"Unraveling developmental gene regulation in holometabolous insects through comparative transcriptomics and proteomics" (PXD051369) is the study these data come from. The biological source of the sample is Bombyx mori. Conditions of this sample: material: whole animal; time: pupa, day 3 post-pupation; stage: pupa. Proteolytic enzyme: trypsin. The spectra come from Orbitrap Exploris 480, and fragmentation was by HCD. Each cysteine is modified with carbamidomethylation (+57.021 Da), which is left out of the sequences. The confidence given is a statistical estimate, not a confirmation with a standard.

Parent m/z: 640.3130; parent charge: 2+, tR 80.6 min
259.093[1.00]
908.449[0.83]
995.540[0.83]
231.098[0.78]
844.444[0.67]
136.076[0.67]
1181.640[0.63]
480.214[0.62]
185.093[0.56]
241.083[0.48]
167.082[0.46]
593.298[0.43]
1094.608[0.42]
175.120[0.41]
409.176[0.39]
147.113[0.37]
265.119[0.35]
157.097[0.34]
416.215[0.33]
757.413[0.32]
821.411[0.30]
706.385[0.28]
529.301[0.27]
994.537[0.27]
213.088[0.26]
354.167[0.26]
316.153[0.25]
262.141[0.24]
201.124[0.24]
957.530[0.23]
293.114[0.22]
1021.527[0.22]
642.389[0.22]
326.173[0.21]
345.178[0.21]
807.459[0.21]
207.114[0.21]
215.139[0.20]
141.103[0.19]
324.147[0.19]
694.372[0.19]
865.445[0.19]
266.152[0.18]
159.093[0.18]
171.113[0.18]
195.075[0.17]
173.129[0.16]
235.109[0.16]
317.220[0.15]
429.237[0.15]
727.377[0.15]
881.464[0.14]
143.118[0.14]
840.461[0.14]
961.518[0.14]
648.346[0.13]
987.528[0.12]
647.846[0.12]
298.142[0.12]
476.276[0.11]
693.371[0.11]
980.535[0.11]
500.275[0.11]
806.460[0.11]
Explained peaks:
147.113	y1 +K
262.141	y2 +D
409.176	y3 +M[Oxidation]
480.214	y4 +A
593.298	y5 +L
706.385	y6 +L
821.411	y7 +D
908.449	y8 +S
1021.527	y9 +I
259.093	b2 +EE
416.215	y4-CH4SO
529.301	y5-CH4SO
642.389	y6-CH4SO
345.178	y6-NH3++
757.413	y7-CH4SO
844.444	y8-CH4SO
957.530	y9-CH4SO
241.083	b2-H2O
354.167	b3-H2O
231.098	a2
298.142	internal ISD-H2O
316.153	internal ISD
429.237	internal ISDL
Top hit: EEISDLLAM[Oxidation]DK [probable]
Chemical formula: C53H90N12O22S
Calculated mass: 1278.6013 Da
Bond coverage: 9 of 10
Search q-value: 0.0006
Precursor neutral mass: 1278.611 Da
Order taken from the database: none